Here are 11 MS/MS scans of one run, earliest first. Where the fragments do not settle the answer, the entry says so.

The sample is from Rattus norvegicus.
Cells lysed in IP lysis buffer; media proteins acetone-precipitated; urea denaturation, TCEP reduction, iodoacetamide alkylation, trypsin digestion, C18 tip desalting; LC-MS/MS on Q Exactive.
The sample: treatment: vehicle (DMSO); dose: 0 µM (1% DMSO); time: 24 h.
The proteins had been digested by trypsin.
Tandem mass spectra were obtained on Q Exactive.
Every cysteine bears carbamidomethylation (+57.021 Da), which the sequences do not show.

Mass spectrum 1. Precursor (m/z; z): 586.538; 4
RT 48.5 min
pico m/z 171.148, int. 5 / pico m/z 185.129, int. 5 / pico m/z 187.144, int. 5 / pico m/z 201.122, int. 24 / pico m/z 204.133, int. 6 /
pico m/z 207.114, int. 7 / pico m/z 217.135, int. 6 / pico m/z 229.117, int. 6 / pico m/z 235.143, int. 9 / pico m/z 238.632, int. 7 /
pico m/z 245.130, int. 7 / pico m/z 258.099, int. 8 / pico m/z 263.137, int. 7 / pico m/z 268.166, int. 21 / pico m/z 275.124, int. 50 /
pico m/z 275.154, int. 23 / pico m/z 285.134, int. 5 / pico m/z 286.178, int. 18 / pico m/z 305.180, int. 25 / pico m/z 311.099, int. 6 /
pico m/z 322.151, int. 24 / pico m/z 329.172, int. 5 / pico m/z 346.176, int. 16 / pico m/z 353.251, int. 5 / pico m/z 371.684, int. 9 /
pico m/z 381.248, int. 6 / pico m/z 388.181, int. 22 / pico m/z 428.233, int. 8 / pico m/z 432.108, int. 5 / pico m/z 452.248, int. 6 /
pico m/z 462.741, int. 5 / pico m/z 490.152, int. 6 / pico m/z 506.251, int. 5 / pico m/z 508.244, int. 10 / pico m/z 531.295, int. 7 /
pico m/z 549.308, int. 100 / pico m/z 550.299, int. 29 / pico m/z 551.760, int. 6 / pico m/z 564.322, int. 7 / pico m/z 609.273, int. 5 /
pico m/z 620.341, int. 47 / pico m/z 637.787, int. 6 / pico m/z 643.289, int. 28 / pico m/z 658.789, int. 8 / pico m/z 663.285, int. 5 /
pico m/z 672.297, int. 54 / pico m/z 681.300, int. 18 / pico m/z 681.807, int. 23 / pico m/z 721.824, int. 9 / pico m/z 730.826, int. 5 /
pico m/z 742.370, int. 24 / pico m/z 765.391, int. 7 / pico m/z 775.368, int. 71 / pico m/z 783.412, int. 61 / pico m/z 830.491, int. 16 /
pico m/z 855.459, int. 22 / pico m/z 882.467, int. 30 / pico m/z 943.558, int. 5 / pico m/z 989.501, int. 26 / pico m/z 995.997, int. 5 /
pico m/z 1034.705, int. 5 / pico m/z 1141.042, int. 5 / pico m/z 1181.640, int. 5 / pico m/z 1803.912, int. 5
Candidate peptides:
  HHPGVDVLCSDGSVVYAPFTGK via the M+1 peak, probability 0.99
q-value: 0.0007
Peak assignments:
y5	549.308
y7	783.412
b13-H2O 2+	672.297
b2	275.124
y6	620.341
y8	882.467
b6	643.289
y3	305.180
b7	742.370
b6 2+	322.151
y5 2+	275.154
b13 2+ isotope	681.807
b8	855.459
internal SVV-H2O	268.166
b13 2+	681.300
internal SVV	286.178
internal PFT	346.176
b9 2+	508.244
b7 2+	371.684
internal VY-CO	235.143
b14-H2O 2+	721.824
b8 2+	428.233
internal VY	263.137
y5-H2O	531.295
internal PF	245.130
y7-H2O	765.391
y2	204.133
b10 2+	551.760
b12 2+	637.787
y4	452.248
internal PF-CO	217.135
b14 2+	730.826
b11 2+	609.273

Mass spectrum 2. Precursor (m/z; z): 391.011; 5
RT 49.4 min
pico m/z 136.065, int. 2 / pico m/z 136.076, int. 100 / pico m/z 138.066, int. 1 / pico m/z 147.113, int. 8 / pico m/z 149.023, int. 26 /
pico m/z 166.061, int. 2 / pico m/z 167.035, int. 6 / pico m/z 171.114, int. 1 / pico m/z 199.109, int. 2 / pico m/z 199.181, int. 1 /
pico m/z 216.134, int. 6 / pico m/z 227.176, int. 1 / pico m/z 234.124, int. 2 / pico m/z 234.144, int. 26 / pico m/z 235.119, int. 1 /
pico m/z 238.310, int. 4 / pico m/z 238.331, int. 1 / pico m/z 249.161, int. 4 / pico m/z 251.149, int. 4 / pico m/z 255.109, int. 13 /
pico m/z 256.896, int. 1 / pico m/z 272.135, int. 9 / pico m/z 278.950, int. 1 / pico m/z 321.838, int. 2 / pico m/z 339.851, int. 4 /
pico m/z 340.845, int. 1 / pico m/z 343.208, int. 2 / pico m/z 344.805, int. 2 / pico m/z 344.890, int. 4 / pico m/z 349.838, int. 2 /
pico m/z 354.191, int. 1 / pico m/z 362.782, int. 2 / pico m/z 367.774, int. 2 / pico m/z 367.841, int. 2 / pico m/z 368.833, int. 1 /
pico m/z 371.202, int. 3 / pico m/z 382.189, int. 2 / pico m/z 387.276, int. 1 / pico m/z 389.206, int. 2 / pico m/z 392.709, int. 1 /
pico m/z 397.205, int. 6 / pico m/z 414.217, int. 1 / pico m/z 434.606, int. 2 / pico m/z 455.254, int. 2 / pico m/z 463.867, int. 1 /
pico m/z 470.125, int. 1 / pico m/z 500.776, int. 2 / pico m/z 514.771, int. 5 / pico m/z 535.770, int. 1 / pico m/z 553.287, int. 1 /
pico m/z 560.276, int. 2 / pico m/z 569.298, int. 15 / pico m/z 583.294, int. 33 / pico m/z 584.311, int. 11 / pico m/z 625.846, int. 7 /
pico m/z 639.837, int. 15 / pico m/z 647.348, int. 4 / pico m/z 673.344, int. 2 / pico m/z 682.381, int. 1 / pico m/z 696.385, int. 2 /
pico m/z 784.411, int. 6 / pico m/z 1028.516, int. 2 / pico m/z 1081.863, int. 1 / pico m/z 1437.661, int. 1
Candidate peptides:
  DRVYIHPFHLLYYSK, probability 0.99
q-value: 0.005
Peak assignments:
imm(Y)	136.076
b9 2+	583.294
y2	234.144
b10 2+	639.837
b2-NH3	255.109
y9 2+	584.311
b2	272.135
y1	147.113
y2-H2O	216.134
b6	784.411
y3	397.205
b8 2+	514.771
b5	647.348
internal IH	251.149
b3	371.202
b8	1028.516
internal HPF	382.189
b9 3+	389.206
a3	343.208
y5	673.344
y3 2+	199.109
b11 2+	696.385
y4	560.276
b6 2+	392.709
internal LL-CO	199.181
internal LL	227.176
internal HP	235.119

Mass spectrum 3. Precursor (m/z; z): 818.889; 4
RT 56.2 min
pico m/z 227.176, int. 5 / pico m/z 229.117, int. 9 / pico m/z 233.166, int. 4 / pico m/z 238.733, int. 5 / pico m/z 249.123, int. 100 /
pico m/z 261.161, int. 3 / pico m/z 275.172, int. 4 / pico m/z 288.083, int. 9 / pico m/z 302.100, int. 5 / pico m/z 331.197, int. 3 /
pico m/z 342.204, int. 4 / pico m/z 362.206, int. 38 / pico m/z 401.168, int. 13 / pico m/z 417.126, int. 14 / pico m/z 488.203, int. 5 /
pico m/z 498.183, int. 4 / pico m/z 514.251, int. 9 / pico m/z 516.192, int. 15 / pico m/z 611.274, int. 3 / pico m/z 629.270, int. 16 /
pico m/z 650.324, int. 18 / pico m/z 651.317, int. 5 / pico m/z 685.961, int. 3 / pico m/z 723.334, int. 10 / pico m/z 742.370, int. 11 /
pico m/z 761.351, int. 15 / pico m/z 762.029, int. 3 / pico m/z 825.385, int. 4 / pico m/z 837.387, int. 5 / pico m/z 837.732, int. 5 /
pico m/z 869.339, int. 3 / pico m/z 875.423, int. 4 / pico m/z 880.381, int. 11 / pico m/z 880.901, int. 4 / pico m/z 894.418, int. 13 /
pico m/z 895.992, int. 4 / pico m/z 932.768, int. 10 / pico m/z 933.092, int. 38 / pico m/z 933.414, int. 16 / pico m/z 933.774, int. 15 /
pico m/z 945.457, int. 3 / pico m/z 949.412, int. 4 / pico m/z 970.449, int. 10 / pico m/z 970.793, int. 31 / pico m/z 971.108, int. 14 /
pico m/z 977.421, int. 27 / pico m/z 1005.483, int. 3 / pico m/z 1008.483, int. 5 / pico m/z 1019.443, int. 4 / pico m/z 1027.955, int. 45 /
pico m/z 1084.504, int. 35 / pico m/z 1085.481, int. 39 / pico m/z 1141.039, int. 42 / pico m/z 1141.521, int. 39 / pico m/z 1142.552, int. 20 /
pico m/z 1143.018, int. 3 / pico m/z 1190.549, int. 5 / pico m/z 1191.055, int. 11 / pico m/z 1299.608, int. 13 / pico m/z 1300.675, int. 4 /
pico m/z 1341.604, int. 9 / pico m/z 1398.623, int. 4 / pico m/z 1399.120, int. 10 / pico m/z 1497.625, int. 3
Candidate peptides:
  TFLLDGDEVIITGHCQGDGYRVGFGQCAGK via the M+2 peak, probability 0.90
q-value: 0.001
Peak assignments:
b2	249.123
y19 2+	1027.955
y21 2+	1141.039
b3	362.206
y20 2+	1084.504
y18 2+	977.421
y12 2+	650.324
internal DGDE	417.126
y12	1299.608
internal LDGD	401.168
y25 3+	894.418
y16 2+	880.381
y22 2+ isotope	1191.055
y26 3+	932.768
y26 2+ isotope	1399.120
y27 3+	970.449
y20 3+	723.334
internal LD	229.117
internal DGD	288.083
internal GDE	302.100
internal LL	227.176
y22 2+	1190.549
internal LLD	342.204
y3	275.172
y26 2+	1398.623
y19-NH3 2+	1019.443
internal FL-CO	233.166
internal FL	261.161

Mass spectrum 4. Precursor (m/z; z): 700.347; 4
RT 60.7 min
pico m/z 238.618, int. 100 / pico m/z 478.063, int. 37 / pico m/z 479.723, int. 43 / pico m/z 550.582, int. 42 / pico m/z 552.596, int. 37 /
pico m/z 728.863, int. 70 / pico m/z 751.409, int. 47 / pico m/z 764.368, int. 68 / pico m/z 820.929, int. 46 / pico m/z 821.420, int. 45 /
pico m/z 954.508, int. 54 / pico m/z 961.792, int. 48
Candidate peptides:
  CDRVDQLAAQLADLAARGEGESPQAR via the M+1 peak, probability 0.60
Peak assignments:
y14 2+	728.863
y15 2+	764.368
y16 2+	820.929
b8 2+	479.723

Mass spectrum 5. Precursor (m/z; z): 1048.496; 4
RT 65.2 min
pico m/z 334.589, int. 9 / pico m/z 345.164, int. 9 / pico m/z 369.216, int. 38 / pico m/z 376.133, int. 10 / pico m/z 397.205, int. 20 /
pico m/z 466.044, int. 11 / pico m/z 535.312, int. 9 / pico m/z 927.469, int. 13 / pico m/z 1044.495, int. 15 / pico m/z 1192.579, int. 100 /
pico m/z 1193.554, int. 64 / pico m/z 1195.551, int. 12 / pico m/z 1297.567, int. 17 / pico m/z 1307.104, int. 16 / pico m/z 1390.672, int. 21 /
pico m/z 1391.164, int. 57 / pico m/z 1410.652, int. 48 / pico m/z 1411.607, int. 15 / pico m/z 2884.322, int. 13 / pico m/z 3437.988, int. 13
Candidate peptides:
  SQCLAEIEHDNIPADLPSIAADFVEDKEVCKNYAEAK via the M+1 peak, probability 0.30
  SQCLAEIEHDNIPADLPSIAADFVEDKEVCKN(deam)YAEAK, probability 0.20
Deamidation and a 13C precursor both add about 1 Da.
Peak assignments, assuming the first:
y21 2+	1192.579
b12	1410.652
internal PSIA	369.216
b11	1297.567
y25 3+	927.469
b3	376.133
internal CLA	345.164

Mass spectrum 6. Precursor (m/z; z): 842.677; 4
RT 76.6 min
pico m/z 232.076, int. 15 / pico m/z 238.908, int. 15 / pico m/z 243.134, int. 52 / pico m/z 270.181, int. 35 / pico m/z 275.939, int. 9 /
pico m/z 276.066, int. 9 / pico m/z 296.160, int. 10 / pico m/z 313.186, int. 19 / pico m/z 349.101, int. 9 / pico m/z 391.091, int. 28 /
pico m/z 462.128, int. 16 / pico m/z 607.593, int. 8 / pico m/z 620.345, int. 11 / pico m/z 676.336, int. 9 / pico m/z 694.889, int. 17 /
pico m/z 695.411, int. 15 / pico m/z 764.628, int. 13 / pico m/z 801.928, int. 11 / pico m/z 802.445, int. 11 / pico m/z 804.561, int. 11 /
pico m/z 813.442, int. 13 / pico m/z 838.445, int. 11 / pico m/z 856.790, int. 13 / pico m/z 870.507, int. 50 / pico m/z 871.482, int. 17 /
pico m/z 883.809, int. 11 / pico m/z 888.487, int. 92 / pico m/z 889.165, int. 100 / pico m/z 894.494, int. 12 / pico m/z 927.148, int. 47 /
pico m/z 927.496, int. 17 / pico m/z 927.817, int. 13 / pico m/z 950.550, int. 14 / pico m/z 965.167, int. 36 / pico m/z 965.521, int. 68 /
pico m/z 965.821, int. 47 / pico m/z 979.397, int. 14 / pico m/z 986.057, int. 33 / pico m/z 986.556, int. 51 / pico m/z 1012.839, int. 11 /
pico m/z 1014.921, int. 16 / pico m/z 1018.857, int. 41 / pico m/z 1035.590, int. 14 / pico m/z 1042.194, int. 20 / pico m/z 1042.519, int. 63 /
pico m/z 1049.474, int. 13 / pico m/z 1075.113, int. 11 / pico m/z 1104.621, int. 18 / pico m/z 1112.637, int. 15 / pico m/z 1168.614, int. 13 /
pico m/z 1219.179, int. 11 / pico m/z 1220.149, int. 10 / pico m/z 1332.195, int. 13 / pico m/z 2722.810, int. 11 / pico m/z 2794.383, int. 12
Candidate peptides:
  ELACDDPETEHVALIAVDYLNKHLLQGFR via the M+1 peak, probability 0.90
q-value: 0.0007
Peak assignments:
y23 3+	888.487
b2	243.134
y17 2+ isotope	986.556
y7	870.507
y25 3+	965.167
y17 2+	986.057
internal CDD	391.091
y27 3+	1042.194
y11 2+	694.889
internal ACDD	462.128
y9	1112.637
y18 2+	1035.590
y16 2+	950.550
y23 2+	1332.195
y5	620.345
y21 2+	1219.179
y13 2+	801.928
b3-H2O	296.160

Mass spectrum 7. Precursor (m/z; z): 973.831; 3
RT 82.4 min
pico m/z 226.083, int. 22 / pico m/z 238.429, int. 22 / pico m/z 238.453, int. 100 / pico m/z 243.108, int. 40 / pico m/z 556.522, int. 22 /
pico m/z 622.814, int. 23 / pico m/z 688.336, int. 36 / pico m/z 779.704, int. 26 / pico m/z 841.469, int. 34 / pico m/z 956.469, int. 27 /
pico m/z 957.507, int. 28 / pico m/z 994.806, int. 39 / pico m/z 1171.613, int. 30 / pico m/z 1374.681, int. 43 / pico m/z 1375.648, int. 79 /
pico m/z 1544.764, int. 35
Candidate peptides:
  QNIQDNISLFSLGIGFDVDYDFLKR via the M+2 peak, probability 0.55
Peak assignments:
y11	1374.681
b2	243.108
y13	1544.764
y6	841.469
y7	956.469
b2-NH3	226.083

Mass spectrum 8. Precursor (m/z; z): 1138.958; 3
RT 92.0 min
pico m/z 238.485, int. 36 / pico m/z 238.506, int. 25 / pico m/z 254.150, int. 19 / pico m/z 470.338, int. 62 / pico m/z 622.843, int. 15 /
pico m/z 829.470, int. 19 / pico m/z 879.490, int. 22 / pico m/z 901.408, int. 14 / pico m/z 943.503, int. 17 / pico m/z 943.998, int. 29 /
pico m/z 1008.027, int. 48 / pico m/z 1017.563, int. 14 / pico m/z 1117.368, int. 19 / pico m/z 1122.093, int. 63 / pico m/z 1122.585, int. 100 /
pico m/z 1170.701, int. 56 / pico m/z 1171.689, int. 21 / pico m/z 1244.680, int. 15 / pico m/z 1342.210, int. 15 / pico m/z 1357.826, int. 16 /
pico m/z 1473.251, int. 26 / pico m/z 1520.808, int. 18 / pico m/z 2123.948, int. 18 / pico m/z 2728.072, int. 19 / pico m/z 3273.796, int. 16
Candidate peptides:
  LSRADVYLVQVLYHVEELDPSALANFPLLK via the M+2 peak, probability 0.90
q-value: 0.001
Peak assignments:
b19 2+	1122.093
y4	470.338
y11	1170.701
b17 2+	1008.027
b16 2+ isotope	943.998
b14 2+	829.470
b27 2+	1520.808
b16 2+	943.503
b11 2+	622.843
b11	1244.680
b9	1017.563

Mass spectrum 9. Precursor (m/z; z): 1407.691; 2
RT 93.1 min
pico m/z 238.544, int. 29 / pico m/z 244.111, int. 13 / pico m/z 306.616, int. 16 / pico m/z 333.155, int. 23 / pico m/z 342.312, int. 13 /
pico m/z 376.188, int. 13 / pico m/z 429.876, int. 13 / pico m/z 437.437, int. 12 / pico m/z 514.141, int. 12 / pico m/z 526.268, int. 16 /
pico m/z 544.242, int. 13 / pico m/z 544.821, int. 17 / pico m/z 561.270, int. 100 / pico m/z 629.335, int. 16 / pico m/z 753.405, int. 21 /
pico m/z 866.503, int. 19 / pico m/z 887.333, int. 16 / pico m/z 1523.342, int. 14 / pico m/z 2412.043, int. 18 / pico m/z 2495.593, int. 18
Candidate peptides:
  DLFNAIASGNYPSWTFYIQVMTFK via the M+1 peak, probability 0.60
Peak assignments:
b5	561.270
internal FNA	333.155
y6	753.405
y4	526.268
b3	376.188
b5-NH3	544.242

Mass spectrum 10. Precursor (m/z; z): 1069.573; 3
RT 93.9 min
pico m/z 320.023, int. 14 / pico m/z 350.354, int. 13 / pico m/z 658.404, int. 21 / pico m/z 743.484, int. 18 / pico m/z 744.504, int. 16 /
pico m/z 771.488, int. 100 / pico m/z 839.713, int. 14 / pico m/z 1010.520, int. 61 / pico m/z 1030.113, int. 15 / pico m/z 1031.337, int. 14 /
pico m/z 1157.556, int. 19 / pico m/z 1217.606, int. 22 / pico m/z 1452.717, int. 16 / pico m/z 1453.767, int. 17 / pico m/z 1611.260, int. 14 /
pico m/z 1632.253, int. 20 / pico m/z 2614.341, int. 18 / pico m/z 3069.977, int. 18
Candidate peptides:
  IRGALFLPPGEGPFPGVIDLFGGAGGLFEFR via the M+3 peak, probability 0.60
Peak assignments:
b7	771.488
y10	1010.520
b6	658.404
y11	1157.556

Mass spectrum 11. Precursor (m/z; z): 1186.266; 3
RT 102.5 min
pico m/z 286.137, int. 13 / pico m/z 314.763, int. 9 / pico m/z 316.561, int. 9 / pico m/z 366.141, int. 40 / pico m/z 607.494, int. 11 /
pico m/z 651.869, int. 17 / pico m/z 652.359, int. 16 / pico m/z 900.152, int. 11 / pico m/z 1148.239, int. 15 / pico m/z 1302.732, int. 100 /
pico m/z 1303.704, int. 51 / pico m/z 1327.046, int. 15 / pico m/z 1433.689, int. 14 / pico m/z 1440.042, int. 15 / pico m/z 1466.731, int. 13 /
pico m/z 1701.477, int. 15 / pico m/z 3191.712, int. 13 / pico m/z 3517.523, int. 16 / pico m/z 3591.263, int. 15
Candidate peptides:
  AVDTTGAGDSFVGALAFYLAYYPSLSLEEMLKR via the M+1 peak, probability 0.60
Peak assignments:
y11	1302.732
y11 2+	651.869
b16	1433.689
b3	286.137